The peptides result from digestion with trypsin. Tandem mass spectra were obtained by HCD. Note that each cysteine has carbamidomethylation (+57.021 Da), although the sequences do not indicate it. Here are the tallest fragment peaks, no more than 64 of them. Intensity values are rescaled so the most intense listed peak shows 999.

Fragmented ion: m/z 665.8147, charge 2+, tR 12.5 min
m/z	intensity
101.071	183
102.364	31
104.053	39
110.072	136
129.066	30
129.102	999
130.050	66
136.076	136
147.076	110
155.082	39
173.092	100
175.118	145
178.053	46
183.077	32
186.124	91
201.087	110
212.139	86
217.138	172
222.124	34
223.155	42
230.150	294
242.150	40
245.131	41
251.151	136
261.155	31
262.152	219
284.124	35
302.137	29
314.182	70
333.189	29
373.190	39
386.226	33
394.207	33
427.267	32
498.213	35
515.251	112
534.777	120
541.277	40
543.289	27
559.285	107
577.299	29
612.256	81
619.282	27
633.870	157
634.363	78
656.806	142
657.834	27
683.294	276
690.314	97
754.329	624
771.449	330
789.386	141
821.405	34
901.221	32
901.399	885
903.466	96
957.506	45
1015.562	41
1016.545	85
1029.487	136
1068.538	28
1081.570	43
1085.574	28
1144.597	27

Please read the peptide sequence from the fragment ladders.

Precursor record: m/z 665.8147 | charge 2+ | neutral mass 1329.615 Da.

y ladder (C-terminus first), start = water + proton (19.018):
y1 175.118: +156.100 = R
y3 498.213: +323.095 = a gap, perhaps C(+57.02) + Y
y4 612.256: +114.043 = N
y5 683.294: +71.038 = A
y6 754.329: +71.035 = A
y7 901.399: +147.070 = F
y8 1029.487: +128.088 = K
Whole peptide (MH+) minus the last y ion: 301.14 = a stretch of undetermined residues

Here is the b series, read from the N-terminus and starting from a proton (1.007):
b2 201.087: +200.080 = a gap, perhaps A + E
b3 302.137: +101.050 = T
b5 577.299: +275.162 = a gap, perhaps F + K

The steps fix [200.080 Da]TKFAAN[323.095 Da]R, where a mass stands for residues that they leave open.

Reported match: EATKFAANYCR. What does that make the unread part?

EA weighs 200.080, for the gap of 200.080.
YC(cam) weighs 323.094, for the gap of 323.095.
Whole peptide: calculated 1329.614 Da, measured 1329.615.

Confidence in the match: almost certain, 99%
Annotation: y1 at 175.12, y3 at 498.21, y4 at 612.26, y5 at 683.29, y6 at 754.33, y7 at 901.40, y8 at 1029.49, y8^2 at 515.25, b2 at 201.09, b3 at 302.14, b5 at 577.30, b2-H2O at 183.08, b3-H2O at 284.12, b5-H2O at 559.29, a2 at 173.09, precursor-H2O^2 at 656.81, imm(Y) at 136.08